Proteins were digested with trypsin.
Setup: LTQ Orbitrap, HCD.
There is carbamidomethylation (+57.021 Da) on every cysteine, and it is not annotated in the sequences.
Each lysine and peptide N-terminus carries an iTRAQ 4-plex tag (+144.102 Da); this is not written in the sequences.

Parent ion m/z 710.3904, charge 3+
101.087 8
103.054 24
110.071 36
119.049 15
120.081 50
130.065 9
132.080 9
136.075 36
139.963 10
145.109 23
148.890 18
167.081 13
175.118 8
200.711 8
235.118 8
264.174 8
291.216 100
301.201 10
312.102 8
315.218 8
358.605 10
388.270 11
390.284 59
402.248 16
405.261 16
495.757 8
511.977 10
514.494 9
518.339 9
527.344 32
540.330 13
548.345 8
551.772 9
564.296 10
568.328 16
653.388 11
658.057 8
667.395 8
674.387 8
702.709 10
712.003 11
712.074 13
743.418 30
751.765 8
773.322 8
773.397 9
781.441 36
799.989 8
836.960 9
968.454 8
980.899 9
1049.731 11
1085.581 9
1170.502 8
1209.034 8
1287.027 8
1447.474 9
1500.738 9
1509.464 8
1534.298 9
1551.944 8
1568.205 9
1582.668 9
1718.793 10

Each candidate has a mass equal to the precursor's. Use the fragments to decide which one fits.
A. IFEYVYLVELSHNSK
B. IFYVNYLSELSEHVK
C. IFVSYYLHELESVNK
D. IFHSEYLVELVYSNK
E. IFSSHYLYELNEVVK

Selected: B, IFYVNYLSELSEHVK. Count the b and y ions that match: 2 for A, 9 for B, 2 for C, 2 for D and 3 for E.

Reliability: almost certain
Annotated peaks: 291.216 = y1 | 390.284 = y2 | 527.344 = y3 | 264.174 = y3(2+) | 743.418 = y5 | 405.261 = b2 | 568.328 = b3 | 667.395 = b4 | 781.441 = b5 | 540.330 = a3 | 110.071 = immonium H | 120.081 = immonium F | 136.075 = immonium Y | 145.109 = whole tag